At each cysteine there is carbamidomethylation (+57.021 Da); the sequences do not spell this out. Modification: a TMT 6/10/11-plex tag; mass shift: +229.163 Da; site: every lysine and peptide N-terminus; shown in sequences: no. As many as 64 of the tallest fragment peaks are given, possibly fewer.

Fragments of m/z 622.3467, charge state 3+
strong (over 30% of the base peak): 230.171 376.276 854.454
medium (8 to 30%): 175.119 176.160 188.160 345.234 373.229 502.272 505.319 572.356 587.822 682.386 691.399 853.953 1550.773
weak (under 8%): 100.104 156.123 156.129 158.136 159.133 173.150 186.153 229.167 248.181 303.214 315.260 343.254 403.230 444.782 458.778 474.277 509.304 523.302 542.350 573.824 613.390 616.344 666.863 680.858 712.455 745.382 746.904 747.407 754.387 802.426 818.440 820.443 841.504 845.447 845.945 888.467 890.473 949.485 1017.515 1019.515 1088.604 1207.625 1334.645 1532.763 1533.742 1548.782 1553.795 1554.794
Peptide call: E[Methyl]EGKEEWEK
Estimated confidence: probable, 90%
Alternatives: none close
PTMs: methylation on E1 | Error: -0.2 ppm | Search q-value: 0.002 | Source protein: Titin (Ttn, A2ASS6) | Location: 18250-18258 | Protein's organism: Mus musculus | Neutral mass: 1864.018 Da | Stretches of unproven order: G3-K4
Identified fragments: {"intact tag": 230.171, "a1": 345.234, "b1": 373.229, "y1": 376.276, "b4^2+": 458.778, "a2": 474.277, "b2": 502.272, "y2": 505.319, "b5^2+": 523.302, "b6^2+": 587.822, "precursor-18^3+": 616.344, "b7^2+": 680.858, "y7^2+": 682.386, "y3": 691.399, "b8^2+": 745.382, "y8^2+": 746.904, "y8^2+ isotope": 747.407, "y4-18": 802.426, "y4": 820.443, "y5": 949.485}

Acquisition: Organism(s): Mus musculus. Sample conditions: strain: C57BL/6 background; material: tibialis anterior muscle; health: mixed: healthy and Duchenne muscular dystrophy models; time: 16 weeks of age; multiplexed genotypes: wild type, mdx, mdx52 (3 mice each); fraction: IEF fraction 54. The digesting enzyme was trypsin. Data were collected with HCD fragmentation on Q Exactive.